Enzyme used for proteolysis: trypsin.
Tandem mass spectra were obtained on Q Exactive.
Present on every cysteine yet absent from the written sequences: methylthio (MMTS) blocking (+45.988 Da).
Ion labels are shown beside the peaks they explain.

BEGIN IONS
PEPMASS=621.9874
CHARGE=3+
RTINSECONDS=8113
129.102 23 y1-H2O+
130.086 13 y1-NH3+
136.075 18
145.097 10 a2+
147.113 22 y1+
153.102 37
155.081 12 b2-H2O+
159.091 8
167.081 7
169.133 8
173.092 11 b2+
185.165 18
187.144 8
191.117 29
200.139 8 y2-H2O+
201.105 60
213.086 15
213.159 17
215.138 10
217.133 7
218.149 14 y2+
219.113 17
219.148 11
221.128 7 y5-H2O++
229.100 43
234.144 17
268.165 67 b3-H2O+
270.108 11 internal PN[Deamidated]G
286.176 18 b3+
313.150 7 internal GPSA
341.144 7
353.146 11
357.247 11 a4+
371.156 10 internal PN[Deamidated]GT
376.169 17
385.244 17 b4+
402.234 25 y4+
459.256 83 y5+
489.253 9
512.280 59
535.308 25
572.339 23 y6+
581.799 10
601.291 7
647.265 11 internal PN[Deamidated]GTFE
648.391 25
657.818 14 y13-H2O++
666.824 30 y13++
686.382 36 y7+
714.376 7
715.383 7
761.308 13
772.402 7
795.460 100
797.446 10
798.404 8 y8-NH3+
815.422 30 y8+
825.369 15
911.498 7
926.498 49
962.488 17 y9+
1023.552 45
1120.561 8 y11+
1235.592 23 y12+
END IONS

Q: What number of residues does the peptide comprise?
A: 18 residues.

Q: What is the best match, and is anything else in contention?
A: ATLVFPN[Deamidated]GTFENLGPSAK (98%)

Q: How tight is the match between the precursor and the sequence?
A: With a calculated m/z of 621.9878, the error comes to -0.6 ppm.

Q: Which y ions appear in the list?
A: y1, y2, y4, y5, y6, y7, y8, y9, y11, y12 and y13.

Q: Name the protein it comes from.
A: Alanine/arginine aminopeptidase (AAP1, P37898), residues 77 to 94.